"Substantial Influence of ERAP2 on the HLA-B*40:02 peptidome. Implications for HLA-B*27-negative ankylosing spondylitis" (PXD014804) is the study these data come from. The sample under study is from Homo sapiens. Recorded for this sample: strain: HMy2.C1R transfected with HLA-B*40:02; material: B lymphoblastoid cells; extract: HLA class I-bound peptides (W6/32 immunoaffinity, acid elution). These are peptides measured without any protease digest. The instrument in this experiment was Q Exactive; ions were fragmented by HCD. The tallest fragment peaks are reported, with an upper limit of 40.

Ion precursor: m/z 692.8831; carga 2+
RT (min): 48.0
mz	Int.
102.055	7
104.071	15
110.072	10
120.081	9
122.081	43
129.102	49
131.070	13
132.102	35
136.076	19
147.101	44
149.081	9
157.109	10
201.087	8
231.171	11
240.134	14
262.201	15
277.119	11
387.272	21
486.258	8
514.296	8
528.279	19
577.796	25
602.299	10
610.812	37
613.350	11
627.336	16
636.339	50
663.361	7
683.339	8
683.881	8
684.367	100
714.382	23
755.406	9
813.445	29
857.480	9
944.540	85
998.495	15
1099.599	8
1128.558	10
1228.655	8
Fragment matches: 132.102 y1 +L, 231.171 y2 +V, 387.272 y3 +R, 857.480 y7, 1099.599 y9 +IE, 1228.655 y10 +E, 528.279 b4, 755.406 b6 +QV, 998.495 b8 +NE, 577.796 b9^2 +R, 627.336 b10^2 +V, 683.881 precursor-18^2, 684.367 precursor-17^2, 102.055 E immonium
Peptide: REIEQVNERVL, probability 99%
Mods: none; Formula: C58H101N19O20; Theoretical neutral mass: 1383.7470 Da; Share of listed intensity explained: 34%; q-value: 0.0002; Organism: Homo sapiens; Residues the ladder does not order: I3-E4, Q5-V6, N7-E8